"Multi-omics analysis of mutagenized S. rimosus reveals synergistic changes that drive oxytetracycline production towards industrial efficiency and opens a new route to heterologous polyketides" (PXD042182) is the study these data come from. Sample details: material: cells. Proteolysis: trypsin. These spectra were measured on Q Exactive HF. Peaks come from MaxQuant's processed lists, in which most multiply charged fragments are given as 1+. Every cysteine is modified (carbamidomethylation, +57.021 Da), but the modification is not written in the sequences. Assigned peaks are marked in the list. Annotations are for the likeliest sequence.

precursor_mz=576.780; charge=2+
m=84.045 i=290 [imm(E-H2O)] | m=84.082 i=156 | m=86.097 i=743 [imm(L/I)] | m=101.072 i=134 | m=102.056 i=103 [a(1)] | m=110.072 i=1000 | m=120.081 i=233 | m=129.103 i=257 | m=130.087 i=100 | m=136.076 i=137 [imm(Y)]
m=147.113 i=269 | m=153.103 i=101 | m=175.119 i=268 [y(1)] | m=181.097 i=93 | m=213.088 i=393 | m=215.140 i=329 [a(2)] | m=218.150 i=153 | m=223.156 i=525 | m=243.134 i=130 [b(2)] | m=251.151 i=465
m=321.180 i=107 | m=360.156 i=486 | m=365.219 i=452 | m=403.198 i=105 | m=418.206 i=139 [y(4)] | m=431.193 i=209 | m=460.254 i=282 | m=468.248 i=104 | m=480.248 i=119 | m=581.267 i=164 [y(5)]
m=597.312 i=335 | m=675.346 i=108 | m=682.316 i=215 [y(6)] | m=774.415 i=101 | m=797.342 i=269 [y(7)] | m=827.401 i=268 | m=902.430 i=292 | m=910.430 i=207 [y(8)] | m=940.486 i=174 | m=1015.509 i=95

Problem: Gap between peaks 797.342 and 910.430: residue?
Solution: Delta = 113.088; match: leucine or isoleucine (L/I) (residue mass 113.084).

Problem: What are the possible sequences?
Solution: ELLDTYGGER
Posterior probability: 99%

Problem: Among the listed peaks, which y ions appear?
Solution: y1, y4, y5, y6, y7 and y8.